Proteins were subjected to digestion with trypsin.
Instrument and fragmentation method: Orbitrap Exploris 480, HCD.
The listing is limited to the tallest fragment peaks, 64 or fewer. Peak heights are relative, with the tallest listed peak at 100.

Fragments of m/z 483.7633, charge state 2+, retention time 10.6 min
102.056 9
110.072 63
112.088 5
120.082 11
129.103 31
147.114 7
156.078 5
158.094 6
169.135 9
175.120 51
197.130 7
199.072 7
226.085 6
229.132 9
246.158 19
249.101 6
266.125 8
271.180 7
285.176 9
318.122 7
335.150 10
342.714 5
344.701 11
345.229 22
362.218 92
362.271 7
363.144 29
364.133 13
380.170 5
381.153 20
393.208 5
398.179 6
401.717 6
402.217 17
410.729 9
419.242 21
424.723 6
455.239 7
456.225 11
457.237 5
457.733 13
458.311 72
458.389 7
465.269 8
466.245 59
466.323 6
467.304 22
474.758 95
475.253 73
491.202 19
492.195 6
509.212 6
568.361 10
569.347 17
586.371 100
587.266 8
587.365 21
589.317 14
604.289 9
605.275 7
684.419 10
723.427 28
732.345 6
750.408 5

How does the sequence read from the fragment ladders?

Precursor neutral mass is 965.512 Da (m/z 483.7633, charge state 2+).

The y series is read from the C-terminus and starts from water plus a proton (19.018):
y1 175.120: +156.102 = R
y2 246.158: +71.038 = A
y3 345.229: +99.071 = V
y4 458.311: +113.082 = L/I
y5 586.371: +128.060 = Q
y6 723.427: +137.056 = H
From: last y ion; to: whole peptide (MH+); difference: 243.09 = possibly D + Q, or E + N, or G + W

b ions: N-terminus first, starting mass one proton (1.007):
b? 381.153: +380.146 = a gap that this step does not resolve
b? 509.212: +128.059 = Q

Reading, N- to C-terminus: [243.09]HQLVAR (unresolved stretches are given as masses). L stands for leucine or isoleucine, which have the same mass.

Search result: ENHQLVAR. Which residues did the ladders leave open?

243.09 Da is EN, whose residues add up to 243.086.
Whole peptide: calculated 965.504 Da, measured 965.512.

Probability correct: 99%
Peaks accounted for:
y5 586.371
prec-H2O²⁺ 474.758
y6²⁺ 362.218
prec-NH3²⁺ 475.253
y4 458.311
immonium H 110.072
y1 175.120
b3-H2O 363.144
y6 723.427
y3 345.229
y7²⁺ 419.242
b3 381.153
y2 246.158
b4-H2O 491.202
y5-NH3 569.347
y5-NH3²⁺ 285.176
b5-H2O 604.289
a1 102.056
y7-NH3²⁺ 410.729
y2-NH3 229.132
internal HQ 266.125
b5-NH3 605.275
b4 509.212
y1-NH3 158.094
b2-H2O 226.085
immonium R-NH3 112.088
internal NHQ 380.170